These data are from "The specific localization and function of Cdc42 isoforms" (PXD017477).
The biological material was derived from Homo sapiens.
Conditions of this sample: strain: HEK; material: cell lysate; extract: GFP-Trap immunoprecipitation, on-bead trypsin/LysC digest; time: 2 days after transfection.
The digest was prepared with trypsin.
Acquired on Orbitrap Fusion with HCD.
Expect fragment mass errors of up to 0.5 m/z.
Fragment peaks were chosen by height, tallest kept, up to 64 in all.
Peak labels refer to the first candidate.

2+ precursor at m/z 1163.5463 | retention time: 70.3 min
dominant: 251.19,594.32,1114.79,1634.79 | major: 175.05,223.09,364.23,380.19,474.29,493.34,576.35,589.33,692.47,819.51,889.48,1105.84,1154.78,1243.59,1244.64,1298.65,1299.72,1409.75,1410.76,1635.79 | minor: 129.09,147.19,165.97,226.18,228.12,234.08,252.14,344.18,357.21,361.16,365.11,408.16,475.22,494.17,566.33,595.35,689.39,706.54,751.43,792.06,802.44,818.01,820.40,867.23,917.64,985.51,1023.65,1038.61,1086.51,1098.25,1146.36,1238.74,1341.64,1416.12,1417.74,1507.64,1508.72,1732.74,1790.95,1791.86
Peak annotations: 1114.79 precursor-H3PO4 2+ | 251.19 b2 | 594.32 b5 | 1634.79 y15-H3PO4 | 819.51 b7 | 1409.75 y13-H3PO4 | 493.34 b4 | 364.23 b3 | 1243.59 y11 | 1154.78 precursor-H2O 2+ | 576.35 b5-H2O | 1244.64 y11 isotope | 474.29 y3 | 223.09 a2 | 889.48 y8 | 589.33 y4 | 175.05 y1 | 595.35 b5 isotope | 1507.64 y13 | 1508.72 y13 isotope | 917.64 y16 2+ | 802.44 b7-NH3 | 985.51 b9-H3PO4 | 820.40 b7 isotope | 818.01 y15-H3PO4 2+ | 1038.61 y18 2+ | 344.18 y2-NH3 | 867.23 y15 2+ | 361.16 y2 | 365.11 b3 isotope | 1732.74 y15 | 566.33 a5 | 494.17 b4 isotope
Candidate: LHLETPQPS(+79.97)PQEGGSVDIWR (98%)
Modifications: phosphorylation on S9; Chemical formula: C99H153N28O35P; Calculated monoisotopic mass: 2325.0791 Da; Precursor mass error: -0.4 ppm; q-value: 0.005; From protein: Cdc42 effector protein 2 (CDC42EP2, O14613); Position in protein: 133-152; Species: Homo sapiens; Order not fixed by the main ion series: L1-H2, P6-Q7, P8-S9, P10-E12, G13-V16